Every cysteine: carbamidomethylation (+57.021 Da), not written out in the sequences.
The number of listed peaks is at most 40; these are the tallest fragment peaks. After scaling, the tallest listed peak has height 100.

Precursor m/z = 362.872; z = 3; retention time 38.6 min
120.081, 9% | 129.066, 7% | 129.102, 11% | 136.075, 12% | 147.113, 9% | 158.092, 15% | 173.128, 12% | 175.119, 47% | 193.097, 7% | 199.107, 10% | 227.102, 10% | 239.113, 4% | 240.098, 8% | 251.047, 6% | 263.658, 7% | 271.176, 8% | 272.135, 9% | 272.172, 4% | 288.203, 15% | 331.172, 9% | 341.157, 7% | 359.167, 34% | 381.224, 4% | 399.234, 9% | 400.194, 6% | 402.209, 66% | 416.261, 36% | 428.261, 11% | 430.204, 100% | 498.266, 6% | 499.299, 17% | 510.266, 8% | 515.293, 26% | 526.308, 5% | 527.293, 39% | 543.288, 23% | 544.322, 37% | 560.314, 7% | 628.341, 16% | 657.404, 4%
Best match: RDSALQQLR - high, 99%
PTMs: none
Chemical formula: C44H79N17O15
Taxon: Homo sapiens
Order not fixed by the main ion series: R1-D2
What each peak is:
158.092	y1-17
175.119	y1
271.176	y2-17
272.135	b2
288.203	y2
331.172	a3
341.157	b3-18
359.167	b3
399.234	y3-17
402.209	a4
416.261	y3
430.204	b4
515.293	a5
526.308	y4-18
527.293	y4-17
543.288	b5
544.322	y4
657.404	y5

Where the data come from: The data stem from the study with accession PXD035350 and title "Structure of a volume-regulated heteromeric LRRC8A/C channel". Organisms in this study: Homo sapiens and Mus musculus. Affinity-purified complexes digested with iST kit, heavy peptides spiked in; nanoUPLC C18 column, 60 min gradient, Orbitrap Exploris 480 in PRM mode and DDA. enzyme=trypsin. MS used: Orbitrap Exploris 480.